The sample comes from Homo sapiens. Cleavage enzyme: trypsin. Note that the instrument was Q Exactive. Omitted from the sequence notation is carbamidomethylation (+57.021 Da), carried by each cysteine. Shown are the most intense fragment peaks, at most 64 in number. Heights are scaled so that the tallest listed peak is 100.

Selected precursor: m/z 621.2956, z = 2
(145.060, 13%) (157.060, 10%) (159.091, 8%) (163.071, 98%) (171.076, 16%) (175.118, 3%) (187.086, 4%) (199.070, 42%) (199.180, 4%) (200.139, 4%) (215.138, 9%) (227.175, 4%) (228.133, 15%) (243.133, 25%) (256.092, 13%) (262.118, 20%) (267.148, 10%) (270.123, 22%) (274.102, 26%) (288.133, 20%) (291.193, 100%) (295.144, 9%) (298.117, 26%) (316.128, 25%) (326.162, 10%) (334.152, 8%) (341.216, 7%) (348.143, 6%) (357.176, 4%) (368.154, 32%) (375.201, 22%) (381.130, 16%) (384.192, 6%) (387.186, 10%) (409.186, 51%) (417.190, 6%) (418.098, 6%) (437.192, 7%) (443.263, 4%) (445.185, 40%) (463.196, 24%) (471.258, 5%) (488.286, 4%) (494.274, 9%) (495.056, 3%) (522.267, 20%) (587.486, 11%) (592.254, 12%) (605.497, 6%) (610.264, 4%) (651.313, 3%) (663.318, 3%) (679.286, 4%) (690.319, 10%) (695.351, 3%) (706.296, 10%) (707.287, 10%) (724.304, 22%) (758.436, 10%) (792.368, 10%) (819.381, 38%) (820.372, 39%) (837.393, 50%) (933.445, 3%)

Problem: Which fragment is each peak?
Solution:
* 145.060 = y2-H2O
* 159.091 = imm(W)
* 163.071 = y2
* 199.180 = internal LL-CO
* 200.139 = internal NL-CO
* 215.138 = internal LE-CO
* 227.175 = internal LL
* 228.133 = internal NL
* 243.133 = internal LE
* 262.118 = internal FN
* 267.148 = internal FF-CO
* 274.102 = y3-H2O
* 288.133 = a2
* 295.144 = internal FF
* 298.117 = b2-H2O
* 316.128 = b2
* 334.152 = internal WF
* 341.216 = internal NLL
* 375.201 = internal FNL
* 387.186 = y4-H2O
* 409.186 = internal FFN
* 445.185 = b3-H2O
* 463.196 = b3
* 488.286 = internal FNLL
* 522.267 = internal FFNL
* 592.254 = b4-H2O
* 610.264 = b4
* 706.296 = b5-H2O
* 707.287 = b5-NH3
* 724.304 = b5
* 819.381 = b6-H2O
* 837.393 = b6
* 933.445 = b7-NH3

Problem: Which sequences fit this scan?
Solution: EWFFNLLESG (high, 99%)

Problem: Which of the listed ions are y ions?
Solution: y2.

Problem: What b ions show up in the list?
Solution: b2, b3, b4, b5 and b6.